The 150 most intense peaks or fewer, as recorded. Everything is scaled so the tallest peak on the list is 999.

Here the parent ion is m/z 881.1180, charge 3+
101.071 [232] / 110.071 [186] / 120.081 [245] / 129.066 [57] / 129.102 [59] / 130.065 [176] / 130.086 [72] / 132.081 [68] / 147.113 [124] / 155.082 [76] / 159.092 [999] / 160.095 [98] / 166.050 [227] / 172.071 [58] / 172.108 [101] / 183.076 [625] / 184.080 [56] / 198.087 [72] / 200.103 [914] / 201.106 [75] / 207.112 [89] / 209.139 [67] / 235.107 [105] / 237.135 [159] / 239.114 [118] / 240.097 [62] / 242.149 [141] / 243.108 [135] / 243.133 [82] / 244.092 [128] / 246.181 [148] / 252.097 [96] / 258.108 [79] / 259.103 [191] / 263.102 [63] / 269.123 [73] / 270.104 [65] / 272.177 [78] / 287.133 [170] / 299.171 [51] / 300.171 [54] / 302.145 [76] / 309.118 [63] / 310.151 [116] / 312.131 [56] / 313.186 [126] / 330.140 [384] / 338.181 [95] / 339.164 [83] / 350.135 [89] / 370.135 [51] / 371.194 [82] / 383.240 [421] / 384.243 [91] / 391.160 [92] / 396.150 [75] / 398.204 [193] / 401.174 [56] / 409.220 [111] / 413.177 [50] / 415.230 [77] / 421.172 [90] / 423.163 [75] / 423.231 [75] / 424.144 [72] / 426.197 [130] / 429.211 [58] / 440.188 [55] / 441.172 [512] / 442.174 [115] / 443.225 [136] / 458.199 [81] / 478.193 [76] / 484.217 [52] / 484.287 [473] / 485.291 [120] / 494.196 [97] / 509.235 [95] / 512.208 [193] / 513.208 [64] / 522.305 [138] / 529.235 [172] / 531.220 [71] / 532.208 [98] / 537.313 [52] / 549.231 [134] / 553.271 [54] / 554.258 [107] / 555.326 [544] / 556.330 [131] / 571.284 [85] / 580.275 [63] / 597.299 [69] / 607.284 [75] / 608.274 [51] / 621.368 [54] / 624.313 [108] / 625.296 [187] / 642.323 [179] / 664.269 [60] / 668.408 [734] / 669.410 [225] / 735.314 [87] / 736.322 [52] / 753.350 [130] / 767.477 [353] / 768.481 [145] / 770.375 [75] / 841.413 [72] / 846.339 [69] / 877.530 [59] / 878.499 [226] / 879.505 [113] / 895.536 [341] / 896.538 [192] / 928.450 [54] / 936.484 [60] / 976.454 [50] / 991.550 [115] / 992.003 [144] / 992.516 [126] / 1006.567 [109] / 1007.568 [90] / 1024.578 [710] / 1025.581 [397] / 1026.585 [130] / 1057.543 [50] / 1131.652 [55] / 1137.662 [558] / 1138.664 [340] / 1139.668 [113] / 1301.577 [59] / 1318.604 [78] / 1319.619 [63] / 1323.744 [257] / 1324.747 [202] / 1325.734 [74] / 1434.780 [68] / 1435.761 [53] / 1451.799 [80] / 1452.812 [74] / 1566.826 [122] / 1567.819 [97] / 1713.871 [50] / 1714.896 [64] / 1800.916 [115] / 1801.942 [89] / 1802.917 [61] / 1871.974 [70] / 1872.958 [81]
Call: AQSGNALQASFDQWLEQVLATHVK, 99%
Modifications: none
Formula: C117H181N33O37
Theoretical neutral mass: 2640.3296 Da
Mass error: +1.0 ppm
Matched intensity: 78%
Order taken from the database: A1-Q2, G4-N5
Assigned peaks: 101.071 is immonium Q | 110.071 is immonium H | 120.081 is immonium F | 129.102 is y1-H2O | 130.086 is y1-NH3 | 147.113 is y1 | 159.092 is immonium W | 160.095 is immonium W isotope | 172.071 is internal-GN | 172.108 is a2 | 183.076 is b2-NH3 | 184.080 is b2-NH3 isotope | 200.103 is b2 | 201.106 is b2 isotope | 207.112 is internal-SF-CO | 209.139 is internal-HV-CO | 235.107 is internal-SF | 237.135 is internal-HV | 239.114 is internal-TH | 240.097 is internal-EQ-H2O | 242.149 is internal-LQ | 243.108 is internal-GNA | 243.133 is internal-LE | 244.092 is internal-DQ | 246.181 is y2 | 258.108 is internal-EQ | 259.103 is internal-SGN | 263.102 is internal-FD | 269.123 is b3-H2O | 272.177 is internal-WL-CO | 287.133 is b3 | 299.171 is internal-NAL | 300.171 is internal-WL | 310.151 is internal-ATH | 313.186 is internal-ALQ | 330.140 is internal-SGNA | 338.181 is internal-THV | 350.135 is internal-SFD | 371.194 is internal-LEQ | 383.240 is y3 | 384.243 is y3 isotope | 391.160 is internal-FDQ | 409.220 is internal-ATHV | 421.172 is internal-ASFD | 429.211 is internal-WLE | 440.188 is b5-H2O | 441.172 is b5-NH3 | 442.174 is b5-NH3 isotope | 458.199 is b5 | 478.193 is internal-SFDQ | 484.287 is y4 | 485.291 is y4 isotope | 512.208 is b6-NH3 | 513.208 is b6-NH3 isotope | 529.235 is b6 | 537.313 is y5-H2O | 555.326 is y5 | 556.330 is y5 isotope | 624.313 is b7-H2O | 625.296 is b7-NH3 | 642.323 is b7 | 668.408 is y6 | 669.410 is y6 isotope | 753.350 is b8-NH3 | 767.477 is y7 | 768.481 is y7 isotope | 770.375 is b8 | 841.413 is b9 | 877.530 is y8-H2O | 895.536 is y8 | 896.538 is y8 isotope | 928.450 is b10 | 936.484 is y16++ | 992.003 is y17-NH3++ | 1006.567 is y9-H2O | 1007.568 is y9-H2O isotope | 1024.578 is y9 | 1025.581 is y9 isotope | 1026.585 is y9 2nd isotope | 1137.662 is y10 | 1138.664 is y10 isotope | 1139.668 is y10 2nd isotope | 1301.577 is b13-NH3 | 1318.604 is b13 | 1323.744 is y11 | 1324.747 is y11 isotope | 1434.780 is y12-NH3 | 1451.799 is y12 | 1452.812 is y12 isotope | 1566.826 is y13 | 1567.819 is y13 isotope | 1800.916 is y15 | 1871.974 is y16

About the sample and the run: The sample was prepared from Drosophila melanogaster. Enzyme used for proteolysis: trypsin. The mass spectrometer used was Q Exactive, with HCD as the fragmentation method.